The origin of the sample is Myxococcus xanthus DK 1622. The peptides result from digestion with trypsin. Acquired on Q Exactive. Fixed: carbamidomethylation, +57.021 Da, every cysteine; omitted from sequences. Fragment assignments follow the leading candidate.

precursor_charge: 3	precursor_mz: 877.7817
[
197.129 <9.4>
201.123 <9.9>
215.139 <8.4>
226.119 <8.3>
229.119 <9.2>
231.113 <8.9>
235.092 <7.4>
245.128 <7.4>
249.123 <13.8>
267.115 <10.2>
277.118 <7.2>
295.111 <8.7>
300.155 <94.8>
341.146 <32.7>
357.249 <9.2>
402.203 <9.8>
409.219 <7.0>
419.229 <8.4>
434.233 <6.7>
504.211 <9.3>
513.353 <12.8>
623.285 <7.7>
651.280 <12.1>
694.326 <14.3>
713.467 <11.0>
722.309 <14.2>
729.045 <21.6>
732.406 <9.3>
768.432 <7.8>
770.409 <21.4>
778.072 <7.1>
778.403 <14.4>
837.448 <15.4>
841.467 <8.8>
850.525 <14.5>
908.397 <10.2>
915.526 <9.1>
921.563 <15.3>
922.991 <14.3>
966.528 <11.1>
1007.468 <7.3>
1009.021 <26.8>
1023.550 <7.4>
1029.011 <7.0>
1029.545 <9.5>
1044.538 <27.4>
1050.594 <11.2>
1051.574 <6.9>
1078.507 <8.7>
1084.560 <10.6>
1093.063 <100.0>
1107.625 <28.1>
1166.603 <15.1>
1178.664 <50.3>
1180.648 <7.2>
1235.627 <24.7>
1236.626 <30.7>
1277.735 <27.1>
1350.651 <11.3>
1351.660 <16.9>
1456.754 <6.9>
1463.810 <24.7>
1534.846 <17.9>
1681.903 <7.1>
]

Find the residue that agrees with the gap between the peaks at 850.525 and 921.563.
Peak-to-peak difference 71.038; matches alanine (A), residue mass 71.037.

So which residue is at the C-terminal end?
Lysine, i.e. K.

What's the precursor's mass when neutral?
From (m/z − 1.00728) × 3 we get 2630.323 Da.

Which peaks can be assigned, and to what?
1093.063 (y20++), 300.155 (b3), 1178.664 (y11), 341.146 (internal-PAGD), 1107.625 (y10), 1044.538 (y19++), 1277.735 (y12), 1009.021 (y18++), 1463.810 (y13), 1534.846 (y14), 921.563 (y8), 1166.603 (y21++), 850.525 (y7), 778.403 (y21+++ isotope), 922.991 (y16++), 249.123 (internal-EF-CO), 513.353 (y4), 651.280 (internal-PAGDYF), 1050.594 (y9), 713.467 (y6), 1084.560 (y20-NH3++), 201.123 (internal-TV), 504.211 (internal-PAGDY), 732.406 (y13++), 357.249 (y3), 841.467 (y15++), 226.119 (internal-PAG), 245.128 (internal-FP), 277.118 (internal-EF), 778.072 (y21+++), 1681.903 (y15)

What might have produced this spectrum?
GLEFPAGDYFAWVAGEAHTVRPIK (very high)
Probable co-eluting peptide: KQDAVLDPVLTVDPDSVSLEVFSR, charge 3, m/z 877.13; its peaks: 409.219 (y3), 770.409 (b7), 837.448 (y7), 966.528 (b9), 1023.550 (y9), 1235.627 (y11), 1350.651 (y12)